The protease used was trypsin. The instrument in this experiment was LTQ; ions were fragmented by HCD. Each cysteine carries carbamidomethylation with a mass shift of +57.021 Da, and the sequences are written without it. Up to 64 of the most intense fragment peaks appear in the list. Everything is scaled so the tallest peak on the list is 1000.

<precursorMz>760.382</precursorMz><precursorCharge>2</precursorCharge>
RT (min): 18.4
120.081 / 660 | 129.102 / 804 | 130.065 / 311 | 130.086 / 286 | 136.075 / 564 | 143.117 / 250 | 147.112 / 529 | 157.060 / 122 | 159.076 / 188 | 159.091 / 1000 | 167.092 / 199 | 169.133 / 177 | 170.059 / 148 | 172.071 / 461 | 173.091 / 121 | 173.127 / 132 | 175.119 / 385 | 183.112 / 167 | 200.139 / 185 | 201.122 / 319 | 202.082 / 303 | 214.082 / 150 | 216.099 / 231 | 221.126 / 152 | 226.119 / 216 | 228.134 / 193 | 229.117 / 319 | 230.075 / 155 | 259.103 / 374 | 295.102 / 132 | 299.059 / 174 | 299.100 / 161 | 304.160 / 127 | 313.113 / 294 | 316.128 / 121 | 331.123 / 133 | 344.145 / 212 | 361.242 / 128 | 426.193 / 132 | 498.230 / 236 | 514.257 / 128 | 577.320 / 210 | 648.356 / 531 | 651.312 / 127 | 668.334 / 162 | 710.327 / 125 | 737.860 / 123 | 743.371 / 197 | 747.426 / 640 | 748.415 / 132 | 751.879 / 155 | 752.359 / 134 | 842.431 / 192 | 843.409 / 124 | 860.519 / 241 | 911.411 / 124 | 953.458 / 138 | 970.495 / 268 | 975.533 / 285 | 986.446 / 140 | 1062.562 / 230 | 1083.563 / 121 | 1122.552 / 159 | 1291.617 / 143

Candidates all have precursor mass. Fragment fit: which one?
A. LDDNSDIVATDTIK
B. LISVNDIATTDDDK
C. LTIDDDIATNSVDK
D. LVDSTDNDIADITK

Option A.

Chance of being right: 90%
What each peak is:
129.102	y1-H2O+
747.426	y7+
648.356	y6+
147.112	y1+
201.122	a2+
229.117	b2+
130.086	y1-NH3+
975.533	y9+
860.519	y8+
1062.562	y10+
344.145	b3+
577.320	y5+
1291.617	y12+
361.242	y3+